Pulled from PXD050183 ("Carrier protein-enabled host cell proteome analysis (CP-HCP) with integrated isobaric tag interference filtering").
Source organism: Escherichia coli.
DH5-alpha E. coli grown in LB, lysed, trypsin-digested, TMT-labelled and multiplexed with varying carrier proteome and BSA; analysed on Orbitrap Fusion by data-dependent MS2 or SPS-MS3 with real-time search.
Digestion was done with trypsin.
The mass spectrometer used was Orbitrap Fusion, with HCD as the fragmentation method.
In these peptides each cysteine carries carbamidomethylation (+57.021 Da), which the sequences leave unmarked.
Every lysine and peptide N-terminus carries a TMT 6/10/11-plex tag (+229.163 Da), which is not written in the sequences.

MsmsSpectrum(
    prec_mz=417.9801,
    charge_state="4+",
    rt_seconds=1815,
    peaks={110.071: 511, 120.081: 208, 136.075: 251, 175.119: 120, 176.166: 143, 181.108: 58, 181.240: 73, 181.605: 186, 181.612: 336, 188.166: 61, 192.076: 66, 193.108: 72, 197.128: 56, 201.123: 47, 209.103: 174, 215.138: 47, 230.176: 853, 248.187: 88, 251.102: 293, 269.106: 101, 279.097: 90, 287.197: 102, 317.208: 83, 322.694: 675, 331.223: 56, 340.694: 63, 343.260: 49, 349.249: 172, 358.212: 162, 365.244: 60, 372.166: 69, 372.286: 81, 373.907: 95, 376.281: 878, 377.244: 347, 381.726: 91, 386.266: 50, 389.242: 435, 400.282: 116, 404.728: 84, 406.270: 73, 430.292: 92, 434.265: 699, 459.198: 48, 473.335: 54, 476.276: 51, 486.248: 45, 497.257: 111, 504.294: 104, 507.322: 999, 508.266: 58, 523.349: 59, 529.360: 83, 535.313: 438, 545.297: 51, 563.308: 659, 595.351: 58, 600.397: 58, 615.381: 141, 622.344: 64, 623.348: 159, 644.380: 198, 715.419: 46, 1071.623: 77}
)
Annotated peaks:
y(1): 376.281
y(2): 507.322
y(3): 644.380
y(3)++: 322.694
y(4): 715.419
y(4)++: 358.212
y(6)++: 497.257
b(1): 377.244
b(2): 434.265
b(3): 563.308
b(3)-H2O: 545.297
a(1): 349.249
a(2): 406.270
a(3): 535.313
immonium H: 110.071
immonium F: 120.081
immonium Y: 136.075
First choice: FGELDYAHMK (0.99)
PTMs: only the fixed ones | Chemical formula: C71[13C]8H119N15[15N]2O20S | Error: +9.9 ppm | Backbone bonds with an ion: 8 of 9 | From protein: Chaperone protein ClpB (clpB, P63285) | Position in protein: 729-738 | Measured neutral mass: 1667.891 Da | Order taken from the database: D5-Y6